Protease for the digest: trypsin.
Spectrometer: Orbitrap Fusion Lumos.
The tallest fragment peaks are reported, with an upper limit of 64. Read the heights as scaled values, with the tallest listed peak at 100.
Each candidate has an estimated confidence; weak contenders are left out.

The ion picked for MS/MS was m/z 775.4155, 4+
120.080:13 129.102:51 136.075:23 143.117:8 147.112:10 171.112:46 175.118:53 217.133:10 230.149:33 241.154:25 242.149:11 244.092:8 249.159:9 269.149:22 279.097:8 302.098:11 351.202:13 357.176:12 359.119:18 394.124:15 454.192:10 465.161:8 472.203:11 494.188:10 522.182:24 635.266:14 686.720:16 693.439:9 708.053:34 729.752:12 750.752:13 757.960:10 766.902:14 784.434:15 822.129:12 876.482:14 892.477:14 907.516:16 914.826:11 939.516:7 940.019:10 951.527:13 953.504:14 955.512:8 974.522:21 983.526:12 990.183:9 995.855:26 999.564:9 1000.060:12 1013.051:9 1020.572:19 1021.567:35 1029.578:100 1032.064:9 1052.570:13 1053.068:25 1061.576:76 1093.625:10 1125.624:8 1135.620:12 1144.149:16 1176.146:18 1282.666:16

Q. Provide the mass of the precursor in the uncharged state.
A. 3097.633 Da, where the mass equals 4 times (m/z − 1.00728).

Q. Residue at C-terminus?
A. Arginine [R].

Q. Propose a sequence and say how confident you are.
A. IGADDYITKPFSM(+15.99)EELVFRIEAILRR
Confidence: confident

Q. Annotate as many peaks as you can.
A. 120.08 is imm F, 136.08 is imm Y, 143.12 is a2, 171.11 is b2, 175.12 is y1, 230.15 is internal TK, 242.15 is b3, 244.09 is internal GAD, 279.10 is internal DY, 302.10 is internal ADD, 357.18 is b4, 359.12 is internal GADD, 394.12 is internal DDY, 454.19 is b5-H2O, 465.16 is internal ADDY, 472.20 is b5, 635.27 is b6, 693.44 is y11^2+, 708.05 is y17^3+, 750.75 is y18^3+, 757.96 is y12^2+, 784.43 is y19^3+, 822.13 is y20^3+, 876.48 is y21^3+, 907.52 is y15-CH4SO^2+, 914.83 is y22^3+, 939.52 is y15^2+, 940.02 is y15^2+ 13C, 995.86 is y25^3+, 1013.05 is y16^2+, 1029.58 is y17-CH4SO^2+, 1052.57 is y17-H2O^2+, 1053.07 is y17-NH3^2+, 1061.58 is y17^2+, 1093.63 is y18-CH4SO^2+, 1125.62 is y18^2+, 1144.15 is y19-CH4SO^2+, 1176.15 is y19^2+

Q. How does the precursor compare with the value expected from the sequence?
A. Expected m/z 775.4140; deviation +1.9 ppm.

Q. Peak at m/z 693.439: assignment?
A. m/z 693.439 is assigned as y11^2+, that is, the last 11 residues (LVFRIEAILRR), charge 2+.

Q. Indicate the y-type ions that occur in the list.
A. y1, y11, y12, y15, y16, y17, y18, y19, y20, y21, y22 and y25.

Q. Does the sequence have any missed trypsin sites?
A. 2, after R19 and R25.